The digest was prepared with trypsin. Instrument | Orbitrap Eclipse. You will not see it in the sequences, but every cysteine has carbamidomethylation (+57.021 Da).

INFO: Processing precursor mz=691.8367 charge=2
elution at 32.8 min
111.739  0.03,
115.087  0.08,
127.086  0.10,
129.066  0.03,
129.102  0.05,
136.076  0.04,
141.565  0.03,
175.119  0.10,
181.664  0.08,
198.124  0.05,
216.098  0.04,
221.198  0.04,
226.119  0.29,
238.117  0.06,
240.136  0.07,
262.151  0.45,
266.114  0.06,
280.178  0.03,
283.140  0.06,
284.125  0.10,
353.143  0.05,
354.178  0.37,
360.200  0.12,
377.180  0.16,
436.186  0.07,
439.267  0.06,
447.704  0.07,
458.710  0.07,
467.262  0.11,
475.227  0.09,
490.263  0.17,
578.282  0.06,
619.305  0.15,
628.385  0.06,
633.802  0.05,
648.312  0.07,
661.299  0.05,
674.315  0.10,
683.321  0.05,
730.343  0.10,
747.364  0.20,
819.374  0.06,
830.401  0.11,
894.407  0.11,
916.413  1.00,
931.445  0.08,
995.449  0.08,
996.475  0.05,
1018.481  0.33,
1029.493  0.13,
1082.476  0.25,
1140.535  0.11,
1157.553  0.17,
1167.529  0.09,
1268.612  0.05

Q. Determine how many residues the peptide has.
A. 12 amino acid residues.

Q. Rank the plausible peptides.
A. PQQLPQTDDQGR [99%]

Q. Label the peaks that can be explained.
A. [(175.12, "y(1)"), (198.12, "a(2)"), (226.12, "b(2)"), (354.18, "b(3)"), (360.20, "y(3)"), (439.27, "a(4)"), (458.71, "y(8)^2"), (467.26, "b(4)"), (475.23, "y(4)"), (683.32, "parent-17^2"), (916.41, "y(8)"), (1029.49, "y(9)"), (1140.54, "y(10)-17"), (1157.55, "y(10)")]